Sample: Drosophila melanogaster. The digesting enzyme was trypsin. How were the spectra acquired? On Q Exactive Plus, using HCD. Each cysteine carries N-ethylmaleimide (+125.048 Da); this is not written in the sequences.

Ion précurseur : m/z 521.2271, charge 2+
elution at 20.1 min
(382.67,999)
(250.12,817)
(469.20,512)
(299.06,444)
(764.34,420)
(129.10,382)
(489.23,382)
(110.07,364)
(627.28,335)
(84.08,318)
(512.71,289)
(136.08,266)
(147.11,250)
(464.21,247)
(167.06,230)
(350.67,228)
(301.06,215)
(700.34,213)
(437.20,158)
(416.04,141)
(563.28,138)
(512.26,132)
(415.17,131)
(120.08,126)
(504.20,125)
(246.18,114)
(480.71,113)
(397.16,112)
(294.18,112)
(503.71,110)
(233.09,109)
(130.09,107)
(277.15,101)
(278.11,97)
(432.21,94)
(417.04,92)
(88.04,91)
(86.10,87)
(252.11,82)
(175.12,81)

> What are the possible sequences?
NYHDAM(+15.99)FK [0.99]

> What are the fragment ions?
147.11 -> y1; 294.18 -> y2; 512.26 -> y4; 627.28 -> y5; 764.34 -> y6; 382.67 -> y6++; 464.21 -> y7++; 278.11 -> b2; 415.17 -> b3; 129.10 -> y1-H2O; 130.09 -> y1-NH3; 277.15 -> y2-NH3; 563.28 -> y5-CH4SO; 700.34 -> y6-CH4SO; 350.67 -> y6-CH4SO++; 432.21 -> y7-CH4SO++; 397.16 -> b3-H2O; 250.12 -> a2; 489.23 -> precursor-CH4SO++; 512.71 -> precursor-NH3++; 84.08 -> K-NH3 immonium; 88.04 -> D immonium; 110.07 -> H immonium; 120.08 -> F immonium; 136.08 -> Y immonium

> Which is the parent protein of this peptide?
Eukaryotic translation initiation factor 3 subunit L (eIF3l, Q9VTU4), residues 365 to 372.

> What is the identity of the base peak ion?
mz=382.67; ion=y6++; description=the last 6 residues (HDAMFK), charge 2+

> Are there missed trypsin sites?
Zero.

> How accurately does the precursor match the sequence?
Compared with the calculated m/z (521.2266), the error amounts to +1.0 ppm.